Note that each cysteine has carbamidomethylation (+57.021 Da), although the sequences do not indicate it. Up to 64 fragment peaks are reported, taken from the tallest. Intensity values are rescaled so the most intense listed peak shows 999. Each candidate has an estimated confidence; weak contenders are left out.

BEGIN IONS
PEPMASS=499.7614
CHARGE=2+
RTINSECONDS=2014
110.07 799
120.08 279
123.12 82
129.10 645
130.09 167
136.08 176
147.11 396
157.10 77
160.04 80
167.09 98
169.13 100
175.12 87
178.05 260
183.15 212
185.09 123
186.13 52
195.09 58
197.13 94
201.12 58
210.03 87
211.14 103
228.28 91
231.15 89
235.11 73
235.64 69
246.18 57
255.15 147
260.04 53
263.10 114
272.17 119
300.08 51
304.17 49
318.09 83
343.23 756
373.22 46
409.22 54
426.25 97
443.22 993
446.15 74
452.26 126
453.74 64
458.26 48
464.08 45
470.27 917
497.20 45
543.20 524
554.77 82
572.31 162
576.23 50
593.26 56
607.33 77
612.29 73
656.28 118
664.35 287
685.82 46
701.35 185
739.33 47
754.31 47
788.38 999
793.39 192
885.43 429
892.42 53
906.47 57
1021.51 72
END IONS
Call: LPSENDPVK
Est. probability: 0.50
Runners-up: IPSENDPVK (prob. 0.50)
Neutral mass: 997.508 Da
Peak identities (best match):
788.38  y_7
443.22  y_8(2+)
343.23  y_3
129.10  y_1-18
543.20  internal PSEND
885.43  y_8
147.11  y_1
183.15  a_2
701.35  y_6
130.09  y_1-17
572.31  y_5
656.28  b_6
211.14  b_2
446.15  internal SEND
246.18  y_2
458.26  y_4
Apparently also in the isolation window: KFDSDLEGHPTPR/3 at m/z 500.25, with y_1 175.12, y_2 272.17, y_3 373.22, y_4 470.27, b_5 593.26, y_5 607.33, y_6 664.35, y_7 793.39, y_9 1021.51

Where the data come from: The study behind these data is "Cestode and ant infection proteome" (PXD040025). In terms of species, the sample is from Temnothorax nylanderi. Protein cleavage by trypsin. For these measurements the instrument was Q Exactive HF and fragmentation was done by HCD.